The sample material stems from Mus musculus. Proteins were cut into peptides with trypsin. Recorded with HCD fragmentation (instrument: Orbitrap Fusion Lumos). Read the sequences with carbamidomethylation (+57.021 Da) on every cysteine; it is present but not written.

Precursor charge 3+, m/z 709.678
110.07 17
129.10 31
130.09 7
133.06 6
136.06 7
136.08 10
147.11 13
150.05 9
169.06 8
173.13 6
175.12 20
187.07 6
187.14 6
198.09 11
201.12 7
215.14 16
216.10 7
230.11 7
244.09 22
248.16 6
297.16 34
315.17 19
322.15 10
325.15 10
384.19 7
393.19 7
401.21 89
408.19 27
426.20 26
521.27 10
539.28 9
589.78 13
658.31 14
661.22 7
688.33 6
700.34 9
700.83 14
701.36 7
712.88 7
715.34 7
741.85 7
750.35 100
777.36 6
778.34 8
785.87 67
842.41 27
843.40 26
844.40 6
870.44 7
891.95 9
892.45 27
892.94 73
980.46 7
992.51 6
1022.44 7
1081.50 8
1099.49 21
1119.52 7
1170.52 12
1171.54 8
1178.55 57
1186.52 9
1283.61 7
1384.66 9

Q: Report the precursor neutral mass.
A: 2126.012 Da, obtained as 3 × (m/z − 1.00728).

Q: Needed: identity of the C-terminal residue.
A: R, arginine.

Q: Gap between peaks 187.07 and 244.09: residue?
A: Observed difference: 57.02. Matching residue: glycine (G). Residue mass: 57.02.

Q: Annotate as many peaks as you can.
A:
175.12,y1 +R
401.21,y3 +PE
715.34,y6 +QAD
980.46,y9 +HGA
1081.50,y10 +T
1178.55,y11 +P
589.78,y11^2
658.31,y12^2 +H
750.35,y14^2 +PS
785.87,y15^2 +A
842.41,y16^2 +L
892.94,y17^2 +T
187.07,b2 +EG
244.09,b3 +G
384.19,y3-17
777.36,y15-17^2
169.06,b2-18
325.15,b4-18
426.20,b5-18
539.28,b6-18
216.10,a3
173.13,int. VT-28
187.14,int. TL-28
201.12,int. VT
215.14,int. TL
315.17,int. GGVT
322.15,int. PSH
393.19,int. APSH
110.07,Imm-H

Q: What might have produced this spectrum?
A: EGGVTLAPSHPTHGAQADPER - confident, 99%

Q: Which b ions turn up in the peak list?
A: b2 and b3.

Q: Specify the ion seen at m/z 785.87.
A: Peak at m/z 785.87, assigned y15^2: the last 15 residues (APSHPTHGAQADPER), charge 2+.

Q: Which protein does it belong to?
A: Autophagy-related protein 13 (Atg13, Q91YI1), residues 306 to 326.

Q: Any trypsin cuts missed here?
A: It has none.